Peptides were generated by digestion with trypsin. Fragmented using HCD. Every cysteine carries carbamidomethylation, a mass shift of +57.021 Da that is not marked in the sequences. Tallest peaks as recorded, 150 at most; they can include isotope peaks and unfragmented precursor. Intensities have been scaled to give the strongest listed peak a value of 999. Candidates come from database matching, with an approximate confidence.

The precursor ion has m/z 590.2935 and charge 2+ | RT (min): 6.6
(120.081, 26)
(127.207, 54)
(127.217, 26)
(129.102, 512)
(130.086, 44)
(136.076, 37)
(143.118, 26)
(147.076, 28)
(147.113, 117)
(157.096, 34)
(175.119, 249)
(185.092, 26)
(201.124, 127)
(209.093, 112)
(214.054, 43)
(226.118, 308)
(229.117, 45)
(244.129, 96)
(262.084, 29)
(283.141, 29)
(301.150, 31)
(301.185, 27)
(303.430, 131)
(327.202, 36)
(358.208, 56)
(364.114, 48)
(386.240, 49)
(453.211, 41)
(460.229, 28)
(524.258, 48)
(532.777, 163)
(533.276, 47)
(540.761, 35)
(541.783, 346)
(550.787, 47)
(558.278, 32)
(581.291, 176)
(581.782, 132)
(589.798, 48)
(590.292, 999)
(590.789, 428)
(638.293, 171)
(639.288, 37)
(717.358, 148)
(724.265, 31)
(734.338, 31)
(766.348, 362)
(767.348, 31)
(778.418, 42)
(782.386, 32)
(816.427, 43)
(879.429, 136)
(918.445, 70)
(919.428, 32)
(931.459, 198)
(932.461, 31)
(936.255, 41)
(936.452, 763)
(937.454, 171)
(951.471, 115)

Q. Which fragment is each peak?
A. 175.119 y1 +R, 453.211 y3 +YD, 638.293 y5 +NA, 766.348 y6 +Q, 879.429 y7 +I, 936.452 y8 +G, 532.777 y9++ +K, 244.129 b2 +DK, 301.150 b3 +G, 918.445 y8-H2O, 919.428 y8-NH3, 524.258 y9-NH3++, 226.118 b2-H2O, 283.141 b3-H2O, 581.291 parent-H2O++, 581.782 parent-NH3++, 590.292 parent++, 136.076 Imm-Y, 533.276 y9++ isotope, 590.789 parent++ isotope, 767.348 y6 isotope, 937.454 y8 isotope

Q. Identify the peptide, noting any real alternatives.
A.
* DKGIQNAYDR (confident)

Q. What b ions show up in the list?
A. b2 and b3.

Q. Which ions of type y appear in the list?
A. y1, y3, y5, y6, y7, y8 and y9.